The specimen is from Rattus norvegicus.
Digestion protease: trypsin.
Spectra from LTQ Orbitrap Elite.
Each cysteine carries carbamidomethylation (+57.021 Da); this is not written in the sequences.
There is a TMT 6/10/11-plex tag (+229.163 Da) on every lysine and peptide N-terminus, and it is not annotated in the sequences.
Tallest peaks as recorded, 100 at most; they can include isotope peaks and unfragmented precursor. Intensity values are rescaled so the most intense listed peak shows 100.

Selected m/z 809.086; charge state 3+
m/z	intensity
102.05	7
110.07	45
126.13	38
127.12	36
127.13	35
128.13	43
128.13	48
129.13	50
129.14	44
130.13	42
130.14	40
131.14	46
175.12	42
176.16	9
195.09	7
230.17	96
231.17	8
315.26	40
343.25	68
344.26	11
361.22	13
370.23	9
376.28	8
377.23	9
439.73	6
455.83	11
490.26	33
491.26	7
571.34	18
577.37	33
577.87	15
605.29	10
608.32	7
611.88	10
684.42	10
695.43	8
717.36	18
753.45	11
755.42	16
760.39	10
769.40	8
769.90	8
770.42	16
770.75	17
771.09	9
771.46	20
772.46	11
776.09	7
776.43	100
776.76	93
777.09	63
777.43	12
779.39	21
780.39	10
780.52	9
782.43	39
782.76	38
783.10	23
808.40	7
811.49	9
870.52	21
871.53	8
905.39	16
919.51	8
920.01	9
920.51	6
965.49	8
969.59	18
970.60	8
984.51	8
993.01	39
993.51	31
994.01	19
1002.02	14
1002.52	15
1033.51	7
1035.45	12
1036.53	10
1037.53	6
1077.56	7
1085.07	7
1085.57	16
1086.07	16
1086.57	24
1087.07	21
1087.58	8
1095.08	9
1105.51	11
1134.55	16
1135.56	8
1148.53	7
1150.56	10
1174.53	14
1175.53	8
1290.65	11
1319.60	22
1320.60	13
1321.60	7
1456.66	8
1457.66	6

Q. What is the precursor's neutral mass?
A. 2424.236 Da, calculated as (m/z − 1.00728) × 3.

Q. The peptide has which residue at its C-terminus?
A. R (arginine).

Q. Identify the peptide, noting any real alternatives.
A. AGVNISVVHGNLSEEAANQMR
Match probability: 99%

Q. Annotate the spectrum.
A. 230.17 is tag ion, 129.13 is tag reporter, 128.13 is tag reporter, 131.14 is tag reporter, 110.07 is Imm-H, 129.14 is tag reporter, 128.13 is tag reporter, 175.12 is y1, 130.13 is tag reporter, 130.14 is tag reporter, 126.13 is tag reporter, 127.12 is tag reporter, 127.13 is tag reporter, 1319.60 is y12, 870.52 is b7, 771.46 is b6, 571.34 is b4, 969.59 is b8, 1320.60 is y12 iso1, 1035.45 is y9, 753.45 is b6-H2O, 772.46 is b6 iso1, 684.42 is b5, 231.17 is tag ion iso1, 1456.66 is y13, 871.53 is b7 iso1, 970.60 is b8 iso1, 102.05 is Imm-E, 1321.60 is y12 iso2, 1148.53 is y10, 1457.66 is y13 iso1

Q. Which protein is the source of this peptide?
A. Oxygen-dependent coproporphyrinogen-III oxidase, mitochondrial (Cpox, Q3B7D0), residues 192 to 212.

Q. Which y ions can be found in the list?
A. y1, y9, y10, y12 and y13.

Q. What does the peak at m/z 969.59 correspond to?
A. It is b8 at m/z 969.59: the first 8 residues (AGVNISVV), charge 1+.

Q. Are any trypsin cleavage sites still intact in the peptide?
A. No, none.